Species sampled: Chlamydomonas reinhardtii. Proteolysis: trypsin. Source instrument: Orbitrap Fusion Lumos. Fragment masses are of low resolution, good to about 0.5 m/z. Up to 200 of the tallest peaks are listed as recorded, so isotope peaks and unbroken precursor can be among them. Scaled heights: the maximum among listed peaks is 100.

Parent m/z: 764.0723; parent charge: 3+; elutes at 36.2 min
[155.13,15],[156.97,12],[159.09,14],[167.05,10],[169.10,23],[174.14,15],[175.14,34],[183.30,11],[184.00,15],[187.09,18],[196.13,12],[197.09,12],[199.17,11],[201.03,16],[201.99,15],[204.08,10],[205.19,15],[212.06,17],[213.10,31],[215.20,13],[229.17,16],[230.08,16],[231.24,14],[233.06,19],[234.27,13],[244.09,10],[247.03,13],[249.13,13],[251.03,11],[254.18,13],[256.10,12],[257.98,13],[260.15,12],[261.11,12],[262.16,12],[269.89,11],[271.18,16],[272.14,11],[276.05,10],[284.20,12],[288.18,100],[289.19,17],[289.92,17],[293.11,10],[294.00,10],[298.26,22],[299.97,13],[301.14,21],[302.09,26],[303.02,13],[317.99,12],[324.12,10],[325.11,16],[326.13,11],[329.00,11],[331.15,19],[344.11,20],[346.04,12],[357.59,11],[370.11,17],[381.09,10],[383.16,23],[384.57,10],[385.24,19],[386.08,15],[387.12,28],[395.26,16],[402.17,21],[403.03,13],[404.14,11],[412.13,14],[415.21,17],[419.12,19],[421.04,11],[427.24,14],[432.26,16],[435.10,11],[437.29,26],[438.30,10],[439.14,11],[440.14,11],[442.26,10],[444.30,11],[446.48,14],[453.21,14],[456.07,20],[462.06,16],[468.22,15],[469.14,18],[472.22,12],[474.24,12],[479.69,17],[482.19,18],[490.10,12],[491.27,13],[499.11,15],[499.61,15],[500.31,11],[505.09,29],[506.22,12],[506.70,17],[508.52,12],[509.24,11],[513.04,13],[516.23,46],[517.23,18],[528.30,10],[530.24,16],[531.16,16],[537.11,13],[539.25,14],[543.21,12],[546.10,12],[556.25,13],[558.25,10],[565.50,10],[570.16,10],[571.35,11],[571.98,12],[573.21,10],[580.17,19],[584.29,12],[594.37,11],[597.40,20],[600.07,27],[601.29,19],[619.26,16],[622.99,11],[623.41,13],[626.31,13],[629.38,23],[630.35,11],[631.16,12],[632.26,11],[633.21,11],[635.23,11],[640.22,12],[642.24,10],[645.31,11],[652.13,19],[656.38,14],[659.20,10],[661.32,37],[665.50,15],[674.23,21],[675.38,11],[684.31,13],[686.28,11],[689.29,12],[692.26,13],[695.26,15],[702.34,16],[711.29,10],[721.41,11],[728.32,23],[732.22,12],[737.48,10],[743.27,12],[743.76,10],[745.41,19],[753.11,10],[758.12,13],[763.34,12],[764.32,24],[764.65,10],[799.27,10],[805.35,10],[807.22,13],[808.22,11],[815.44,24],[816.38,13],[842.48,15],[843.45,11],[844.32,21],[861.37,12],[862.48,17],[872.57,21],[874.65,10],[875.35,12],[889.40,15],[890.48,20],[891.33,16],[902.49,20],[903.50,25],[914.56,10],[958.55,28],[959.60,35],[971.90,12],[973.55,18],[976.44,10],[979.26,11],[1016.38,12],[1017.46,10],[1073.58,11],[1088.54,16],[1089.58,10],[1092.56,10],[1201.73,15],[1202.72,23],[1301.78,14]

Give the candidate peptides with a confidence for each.
MTSAVALDTVVNDASSVLIDIR
Confidence in the match: firm
Competing matches: none in contention

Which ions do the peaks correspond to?
175.14: y1
233.06: b2
288.18: y2
516.23: y4
517.23: y4 M+1
629.38: y5
630.35: y5 M+1
674.23: b7
675.38: b7 M+1
728.32: y6
815.44: y7
816.38: y7 M+1
890.48: b9
902.49: y8
973.55: y9
1088.54: y10 or b11
1202.72: y11 or b12
1301.78: y12

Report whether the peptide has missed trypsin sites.
None were missed.

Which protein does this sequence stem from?
Rhodanese domain-containing protein (CHLRE_12g497300v5, A8JGM1), residues 216 to 237.

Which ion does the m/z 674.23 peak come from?
The ion b7 gives the peak at m/z 674.23; it corresponds to the first 7 residues (MTSAVAL), charge 1+.

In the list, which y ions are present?
y1, y2, y4, y5, y6, y7, y8, y9 and y12.